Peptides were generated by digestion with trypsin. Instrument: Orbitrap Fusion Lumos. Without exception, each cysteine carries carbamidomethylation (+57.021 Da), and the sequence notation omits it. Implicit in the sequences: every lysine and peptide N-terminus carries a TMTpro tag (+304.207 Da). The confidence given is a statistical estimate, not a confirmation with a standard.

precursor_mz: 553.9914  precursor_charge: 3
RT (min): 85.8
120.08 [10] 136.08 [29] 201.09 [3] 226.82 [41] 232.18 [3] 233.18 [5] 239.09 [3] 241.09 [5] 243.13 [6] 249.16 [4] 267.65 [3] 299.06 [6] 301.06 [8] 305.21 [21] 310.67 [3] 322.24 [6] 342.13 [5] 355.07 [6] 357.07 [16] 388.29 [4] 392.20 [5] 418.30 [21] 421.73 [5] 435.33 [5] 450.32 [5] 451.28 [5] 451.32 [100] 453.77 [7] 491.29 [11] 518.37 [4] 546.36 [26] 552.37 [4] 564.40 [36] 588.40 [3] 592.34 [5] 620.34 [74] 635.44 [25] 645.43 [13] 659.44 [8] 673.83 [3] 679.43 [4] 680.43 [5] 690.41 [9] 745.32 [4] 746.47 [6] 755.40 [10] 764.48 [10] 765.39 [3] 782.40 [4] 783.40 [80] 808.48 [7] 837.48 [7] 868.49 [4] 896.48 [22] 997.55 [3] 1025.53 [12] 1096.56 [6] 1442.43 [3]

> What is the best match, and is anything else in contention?
WEYLEALK
Assignment confidence: high

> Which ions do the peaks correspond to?
y1 = 451.32 | y2 = 564.40 | y3 = 635.44 | y4 = 764.48 | b1 = 491.29 | b2 = 620.34 | b3 = 783.40 | b4 = 896.48 | b5 = 1025.53 | b6 = 1096.56 | y4-H2O = 746.47 | b3-H2O = 765.39 | a2 = 592.34 | a3 = 755.40 | a4 = 868.49 | int(EA) = 201.09 | int(LE) = 243.13 | imm(Y) = 136.08 | cleaved tag = 305.21

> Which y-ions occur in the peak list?
y1, y2, y3 and y4.

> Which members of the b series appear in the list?
b1, b2, b3, b4, b5 and b6.

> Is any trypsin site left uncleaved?
No, none.